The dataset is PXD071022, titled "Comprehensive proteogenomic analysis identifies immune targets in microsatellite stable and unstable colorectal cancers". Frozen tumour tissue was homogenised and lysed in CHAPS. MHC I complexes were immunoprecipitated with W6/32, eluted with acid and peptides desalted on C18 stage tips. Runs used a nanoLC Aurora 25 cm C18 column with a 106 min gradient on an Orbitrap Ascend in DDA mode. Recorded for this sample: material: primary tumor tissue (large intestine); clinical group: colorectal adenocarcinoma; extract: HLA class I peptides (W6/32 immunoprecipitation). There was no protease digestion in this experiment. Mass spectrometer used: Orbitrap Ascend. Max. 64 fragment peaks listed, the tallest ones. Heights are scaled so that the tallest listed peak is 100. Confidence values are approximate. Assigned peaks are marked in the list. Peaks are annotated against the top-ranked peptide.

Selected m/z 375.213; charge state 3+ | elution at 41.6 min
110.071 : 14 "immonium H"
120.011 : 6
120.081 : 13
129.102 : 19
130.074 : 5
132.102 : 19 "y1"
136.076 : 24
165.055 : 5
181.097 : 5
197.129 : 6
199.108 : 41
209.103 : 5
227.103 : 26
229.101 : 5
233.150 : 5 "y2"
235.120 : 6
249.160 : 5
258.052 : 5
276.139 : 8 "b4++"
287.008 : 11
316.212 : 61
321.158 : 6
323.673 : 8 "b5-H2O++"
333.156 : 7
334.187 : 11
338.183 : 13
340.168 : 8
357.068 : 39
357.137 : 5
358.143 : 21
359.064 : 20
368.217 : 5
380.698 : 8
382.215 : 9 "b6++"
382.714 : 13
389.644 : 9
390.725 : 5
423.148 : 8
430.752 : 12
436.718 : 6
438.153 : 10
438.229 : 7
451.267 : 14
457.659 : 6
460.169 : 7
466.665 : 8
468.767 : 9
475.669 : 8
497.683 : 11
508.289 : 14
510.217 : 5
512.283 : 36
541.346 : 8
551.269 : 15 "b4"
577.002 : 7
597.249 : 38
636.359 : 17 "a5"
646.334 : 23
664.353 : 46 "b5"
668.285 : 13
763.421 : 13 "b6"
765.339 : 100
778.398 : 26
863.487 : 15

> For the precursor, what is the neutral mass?
Neutral mass = 3 × (m/z − 1.00728) = 1122.617 Da.

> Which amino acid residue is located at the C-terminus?
L/I = leucine or isoleucine.

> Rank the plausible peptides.
QRHEIVQTL
Certainty: confident
Next best: none close

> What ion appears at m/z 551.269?
The ion b4 accounts for m/z 551.269: the first 4 residues (QRHE), charge 1+.

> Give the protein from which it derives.
Methanethiol oxidase (SELENBP1, Q13228), residues 234 to 242.

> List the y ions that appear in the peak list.
y1 and y2.